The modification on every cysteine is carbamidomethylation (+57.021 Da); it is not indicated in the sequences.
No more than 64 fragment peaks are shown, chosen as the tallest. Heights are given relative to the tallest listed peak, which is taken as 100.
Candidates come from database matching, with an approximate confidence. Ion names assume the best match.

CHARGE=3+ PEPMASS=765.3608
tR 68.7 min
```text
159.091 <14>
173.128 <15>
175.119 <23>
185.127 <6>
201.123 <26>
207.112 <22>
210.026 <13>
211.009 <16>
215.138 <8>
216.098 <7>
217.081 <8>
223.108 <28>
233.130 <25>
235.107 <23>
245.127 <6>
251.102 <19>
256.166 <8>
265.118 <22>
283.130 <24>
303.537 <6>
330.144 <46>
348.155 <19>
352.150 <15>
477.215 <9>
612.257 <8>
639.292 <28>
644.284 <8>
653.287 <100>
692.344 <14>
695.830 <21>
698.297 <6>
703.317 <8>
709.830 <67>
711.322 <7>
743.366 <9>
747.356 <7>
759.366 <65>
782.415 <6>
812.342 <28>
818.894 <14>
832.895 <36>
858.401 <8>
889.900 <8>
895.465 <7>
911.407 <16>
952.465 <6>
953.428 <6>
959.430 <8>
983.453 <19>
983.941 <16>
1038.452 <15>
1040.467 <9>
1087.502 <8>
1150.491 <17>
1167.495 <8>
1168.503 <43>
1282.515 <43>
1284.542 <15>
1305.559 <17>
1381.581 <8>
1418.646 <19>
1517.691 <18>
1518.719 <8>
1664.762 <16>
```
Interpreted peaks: 283.130 (y2 +YT), 235.107 (b2 +AY), 703.317 (b6), 953.428 (b8 +SY), 477.215 (b8^2+), 1040.467 (b9 +S), 1168.503 (b10 +Q), 1305.559 (b11 +H), 653.287 (b11^2+), 1418.646 (b12 +I), 709.830 (b12^2+), 1517.691 (b13 +V), 759.366 (b13^2+), 1664.762 (b14 +F), 832.895 (b14^2+), 265.118 (y2-H2O), 352.150 (y3-H2O), 612.257 (y5-H2O), 858.401 (y7-H2O), 1150.491 (b10-H2O), 644.284 (b11-H2O^2+), 207.112 (a2), 173.128 (IS-CO internal), 201.123 (IS internal), 216.098 (SQ internal), 223.108 (SY-CO internal), 245.127 (FP internal), 251.102 (SY internal), 330.144 (PYS-H2O internal), 348.155 (PYS internal)
What it could be:
1. AYISMHSYSQHIVFPYSYT - firm, 99%
Modified residues: none | Precursor mass error: +4.0 ppm | Intensity explained: 62% | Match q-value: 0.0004 | Source protein: Carboxypeptidase B2 (CPB2, Q96IY4) | Specificity: one end was not made by the enzyme | Stretches of unproven order: A1-Y2, I3-H6, S7-Y8, P15-S17, Y18-T19

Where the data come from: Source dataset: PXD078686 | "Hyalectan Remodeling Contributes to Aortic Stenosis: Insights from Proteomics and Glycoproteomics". Origin (species): Homo sapiens. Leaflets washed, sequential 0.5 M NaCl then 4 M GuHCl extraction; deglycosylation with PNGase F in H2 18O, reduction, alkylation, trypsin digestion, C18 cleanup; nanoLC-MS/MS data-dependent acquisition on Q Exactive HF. Recorded for this sample: material: aortic valve leaflet; extract: 4 M guanidine hydrochloride extract (core matrisome), deglycosylated. The digest was prepared with trypsin. Note that the data were acquired on Q Exactive HF with HCD fragmentation.